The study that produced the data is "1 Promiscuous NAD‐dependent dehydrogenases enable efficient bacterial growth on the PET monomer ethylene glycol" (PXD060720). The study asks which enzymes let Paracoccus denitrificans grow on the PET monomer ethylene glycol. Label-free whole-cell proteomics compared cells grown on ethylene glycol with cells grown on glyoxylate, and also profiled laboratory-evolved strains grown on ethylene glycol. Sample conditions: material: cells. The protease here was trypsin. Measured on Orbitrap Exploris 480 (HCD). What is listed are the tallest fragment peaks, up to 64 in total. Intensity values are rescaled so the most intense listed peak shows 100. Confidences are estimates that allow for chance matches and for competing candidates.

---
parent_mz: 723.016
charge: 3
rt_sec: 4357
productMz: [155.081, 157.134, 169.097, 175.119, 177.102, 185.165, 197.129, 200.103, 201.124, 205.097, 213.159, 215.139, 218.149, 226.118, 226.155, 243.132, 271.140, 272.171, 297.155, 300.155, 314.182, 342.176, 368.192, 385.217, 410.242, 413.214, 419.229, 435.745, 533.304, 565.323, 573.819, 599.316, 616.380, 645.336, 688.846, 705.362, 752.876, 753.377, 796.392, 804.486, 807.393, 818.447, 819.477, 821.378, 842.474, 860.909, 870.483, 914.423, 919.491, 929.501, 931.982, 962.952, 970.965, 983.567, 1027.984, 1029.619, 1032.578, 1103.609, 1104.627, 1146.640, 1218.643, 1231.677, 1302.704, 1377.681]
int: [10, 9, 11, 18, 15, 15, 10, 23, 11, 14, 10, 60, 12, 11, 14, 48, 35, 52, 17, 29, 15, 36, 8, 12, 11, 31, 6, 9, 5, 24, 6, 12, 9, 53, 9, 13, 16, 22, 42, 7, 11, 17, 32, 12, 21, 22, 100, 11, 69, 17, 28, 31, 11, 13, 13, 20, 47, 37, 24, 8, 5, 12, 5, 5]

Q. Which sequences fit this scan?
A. IEGFESGADDYLPKPFEPR (99%)

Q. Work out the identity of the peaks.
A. 175.119 [y1], 215.139 [a2], 243.132 [b2], 272.171 [y2], 300.155 [b3], 435.745 [y7 2+], 573.819 [y9 2+], 599.316 [internal-PKPFE], 645.336 [y5], 688.846 [y11 2+], 752.876 [y13 2+], 753.377 [y13 2+ iso1], 796.392 [y14 2+], 860.909 [y15 2+], 870.483 [y7], 962.952 [y17 2+], 983.567 [y8], 1146.640 [y9]

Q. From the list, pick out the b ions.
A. b2 and b3.

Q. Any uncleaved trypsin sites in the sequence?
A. It has none.

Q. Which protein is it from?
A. Two component transcriptional regulator, winged helix family (Pden_2600, A1B593), residues 96 to 114.

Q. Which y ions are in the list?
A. y1, y2, y5, y7, y8, y9, y11, y13, y14, y15 and y17.